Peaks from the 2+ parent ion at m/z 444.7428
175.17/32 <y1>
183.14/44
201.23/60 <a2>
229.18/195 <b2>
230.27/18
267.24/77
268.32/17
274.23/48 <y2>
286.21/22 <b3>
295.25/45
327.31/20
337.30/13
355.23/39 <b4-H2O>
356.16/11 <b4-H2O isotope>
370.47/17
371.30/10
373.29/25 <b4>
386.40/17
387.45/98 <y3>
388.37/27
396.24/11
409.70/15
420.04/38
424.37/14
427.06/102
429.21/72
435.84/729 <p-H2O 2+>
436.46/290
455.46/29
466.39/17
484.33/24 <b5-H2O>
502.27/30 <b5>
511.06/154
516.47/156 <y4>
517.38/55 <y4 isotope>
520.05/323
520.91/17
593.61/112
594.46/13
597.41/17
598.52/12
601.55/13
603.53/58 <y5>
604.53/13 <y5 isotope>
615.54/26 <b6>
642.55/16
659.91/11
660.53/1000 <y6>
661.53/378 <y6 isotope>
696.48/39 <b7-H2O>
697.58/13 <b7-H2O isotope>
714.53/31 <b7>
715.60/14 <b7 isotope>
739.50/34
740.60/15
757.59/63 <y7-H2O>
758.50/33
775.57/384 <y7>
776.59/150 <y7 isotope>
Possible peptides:
1) IDGSELVR (99%)
PTMs: none | Chemical formula: C37H65N11O14 | Calculated mass: 887.4712 Da | Precursor error: -0.2 ppm | Precursor neutral mass: 887.471 Da | Order taken from the database: none

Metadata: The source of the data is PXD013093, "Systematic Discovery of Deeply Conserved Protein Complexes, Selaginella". The sample is from Selaginella moellendorffii. Sample conditions: run type: fraction series; material: green tissue; extract: native protein extract, size exclusion chromatography; fraction: SEC fraction 26. Enzymatic digestion was performed using trypsin. Acquired on Orbitrap Fusion Lumos. Fragment masses are of low resolution, good to about 0.5 m/z.